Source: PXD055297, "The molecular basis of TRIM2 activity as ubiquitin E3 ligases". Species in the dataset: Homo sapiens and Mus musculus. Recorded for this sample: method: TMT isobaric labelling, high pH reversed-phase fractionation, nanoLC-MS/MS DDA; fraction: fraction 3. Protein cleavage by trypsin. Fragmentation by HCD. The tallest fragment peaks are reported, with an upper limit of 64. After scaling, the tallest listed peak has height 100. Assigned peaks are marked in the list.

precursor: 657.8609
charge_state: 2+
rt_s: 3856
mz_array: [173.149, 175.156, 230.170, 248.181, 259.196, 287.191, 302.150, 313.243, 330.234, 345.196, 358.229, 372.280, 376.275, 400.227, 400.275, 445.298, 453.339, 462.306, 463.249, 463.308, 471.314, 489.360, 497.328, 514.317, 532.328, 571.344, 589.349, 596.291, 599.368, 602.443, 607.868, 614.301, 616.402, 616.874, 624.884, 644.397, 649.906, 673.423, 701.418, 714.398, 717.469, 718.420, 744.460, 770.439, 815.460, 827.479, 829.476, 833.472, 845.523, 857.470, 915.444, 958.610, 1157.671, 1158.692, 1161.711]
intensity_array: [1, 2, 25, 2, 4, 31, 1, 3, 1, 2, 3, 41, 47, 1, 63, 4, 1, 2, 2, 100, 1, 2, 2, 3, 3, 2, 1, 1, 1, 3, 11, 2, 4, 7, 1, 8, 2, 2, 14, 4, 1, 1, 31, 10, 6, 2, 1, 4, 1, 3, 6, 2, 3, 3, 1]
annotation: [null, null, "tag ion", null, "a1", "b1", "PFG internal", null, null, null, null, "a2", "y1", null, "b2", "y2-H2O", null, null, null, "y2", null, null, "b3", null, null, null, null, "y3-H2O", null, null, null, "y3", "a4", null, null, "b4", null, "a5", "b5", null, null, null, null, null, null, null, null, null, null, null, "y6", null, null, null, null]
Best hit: (tmt)-GLPFGC(triox)SK(tmt)
Posterior probability: 90%
Next best: -
PTMs: a TMT 6/10/11-plex tag on the N-terminus, trioxidation on C6 and a TMT 6/10/11-plex tag on K8
Chemical formula: C52[13C]8H97N11[15N]2O17S
Monoisotopic mass: 1313.7055 Da
Mass error: +1.3 ppm
Intensity explained: 73%
Backbone bonds with an ion: 7 of 7
Order not shown by the fragments: none